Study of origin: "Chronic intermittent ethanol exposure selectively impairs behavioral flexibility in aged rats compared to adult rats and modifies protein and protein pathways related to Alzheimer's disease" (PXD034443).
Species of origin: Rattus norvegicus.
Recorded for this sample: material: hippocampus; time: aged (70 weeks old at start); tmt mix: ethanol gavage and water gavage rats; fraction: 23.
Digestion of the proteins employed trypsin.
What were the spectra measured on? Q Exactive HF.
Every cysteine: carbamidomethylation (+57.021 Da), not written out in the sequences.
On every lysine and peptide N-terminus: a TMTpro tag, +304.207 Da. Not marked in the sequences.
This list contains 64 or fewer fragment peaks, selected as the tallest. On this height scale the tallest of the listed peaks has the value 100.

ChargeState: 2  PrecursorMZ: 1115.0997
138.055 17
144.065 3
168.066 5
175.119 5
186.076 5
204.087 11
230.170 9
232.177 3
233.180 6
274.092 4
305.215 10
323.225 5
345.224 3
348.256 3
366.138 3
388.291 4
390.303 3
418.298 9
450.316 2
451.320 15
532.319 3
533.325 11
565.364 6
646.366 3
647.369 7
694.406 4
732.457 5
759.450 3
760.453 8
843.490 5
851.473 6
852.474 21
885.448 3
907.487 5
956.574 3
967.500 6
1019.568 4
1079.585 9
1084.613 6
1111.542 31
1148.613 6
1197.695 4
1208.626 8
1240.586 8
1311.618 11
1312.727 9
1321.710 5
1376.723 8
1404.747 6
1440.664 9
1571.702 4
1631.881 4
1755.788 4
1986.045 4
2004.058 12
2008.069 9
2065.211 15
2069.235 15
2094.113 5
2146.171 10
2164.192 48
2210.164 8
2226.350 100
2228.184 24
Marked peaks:
451.320  y(1)
565.364  y(2)
694.406  y(3)
852.474  y(5)
967.500  y(6)
418.298  b(1)
533.325  b(2)
647.369  b(3)
760.453  b(4)
907.487  b(5)
843.490  b(5)-CH4SO
956.574  b(6)-CH4SO
390.303  a(1)
732.457  a(4)
305.215  whole tag
Best candidate: LDNLM(ox)LELDGTENK
Chance of being right: 99%
Modified residues: oxidation on M5
Chemical formula: C83[13C]14H163N19[15N]4O33S
Monoisotopic mass: 2228.1855 Da
Backbone bonds with an ion: 10 of 13
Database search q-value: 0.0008
Protein: Gamma-enolase (Eno2, P07323)
Location: 90-103